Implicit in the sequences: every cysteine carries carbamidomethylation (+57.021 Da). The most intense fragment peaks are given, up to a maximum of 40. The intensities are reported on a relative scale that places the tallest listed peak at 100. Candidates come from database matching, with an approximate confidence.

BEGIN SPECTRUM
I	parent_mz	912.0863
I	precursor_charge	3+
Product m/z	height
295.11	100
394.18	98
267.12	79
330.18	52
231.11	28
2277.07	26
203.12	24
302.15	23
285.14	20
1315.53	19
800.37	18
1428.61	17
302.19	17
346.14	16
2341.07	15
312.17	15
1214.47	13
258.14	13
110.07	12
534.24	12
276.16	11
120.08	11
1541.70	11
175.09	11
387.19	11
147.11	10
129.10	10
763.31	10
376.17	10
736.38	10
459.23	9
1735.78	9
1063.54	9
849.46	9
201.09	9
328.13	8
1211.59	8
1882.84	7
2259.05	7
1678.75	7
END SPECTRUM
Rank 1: M(+15.99)FVPTM(+15.99)IFGHLLTSSNYNDEEEK
Certainty: low
Also possible: MYVPTM(+15.99)IFGHLLTSSNYNDEEEK [low]
Observed mass: 2733.237 Da
Interpreted peaks (first sequence): imm H 110.07 | imm F 120.08 | y1-H2O 129.10 | y1 147.11 | b2-CH4SO 231.11 | y2-H2O 258.14 | a2 267.12 | y2 276.16 | b2 295.11 | int PTM(+15.99)-H2O 328.13 | b3-CH4SO 330.18 | int PTM(+15.99) 346.14 | b3-H2O 376.17 | y3-H2O 387.19 | b3 394.18 | int PTM(+15.99)I 459.23 | y4 534.24 | y6 763.31 | y10 1214.47 | y11 1315.53 | y12 1428.61 | y13 1541.70 | y14 1678.75 | y15 1735.78 | y16 1882.84 | y20-CH4SO 2277.07 | y20 2341.07

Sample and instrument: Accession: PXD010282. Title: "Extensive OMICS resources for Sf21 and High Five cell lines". Species in the dataset: Spodoptera frugiperda and Trichoplusia ni. Experimental condition: strain: Sf21; material: cells; extract: tryptic peptides, high pH reversed-phase prefractionated; method: MaxQuant Andromeda peak list, HCD FTMS. Protease: trypsin. These are deconvoluted peaks, so an ion of higher charge, the precursor included, can appear at its 1+ m/z.